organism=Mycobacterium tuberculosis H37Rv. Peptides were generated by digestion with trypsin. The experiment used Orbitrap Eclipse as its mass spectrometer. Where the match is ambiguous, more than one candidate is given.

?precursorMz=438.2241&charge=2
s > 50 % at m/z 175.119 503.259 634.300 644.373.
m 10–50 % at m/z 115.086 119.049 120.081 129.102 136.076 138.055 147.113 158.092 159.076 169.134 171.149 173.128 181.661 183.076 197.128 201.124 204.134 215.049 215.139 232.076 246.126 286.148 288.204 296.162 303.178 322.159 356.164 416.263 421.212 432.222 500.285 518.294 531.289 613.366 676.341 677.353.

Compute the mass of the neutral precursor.
From (m/z − 1.00728) × 2 we get 874.434 Da.

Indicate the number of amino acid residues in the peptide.
7 residues.

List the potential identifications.
AC(cam)LDIQR (prob. 99%)

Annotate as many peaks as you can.
y1 175.119
y2 303.178
y3 416.263
y4 531.289
y5 644.373
b2 232.076
y1-NH3 158.092
y2-NH3 286.148

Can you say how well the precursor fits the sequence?
The expected m/z is 438.2238, making the error +0.6 ppm.

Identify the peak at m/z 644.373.
The ion observed at m/z 644.373 is y5. It represents the last 5 residues (LDIQR), charge 1+.

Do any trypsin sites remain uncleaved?
No missed cleavages.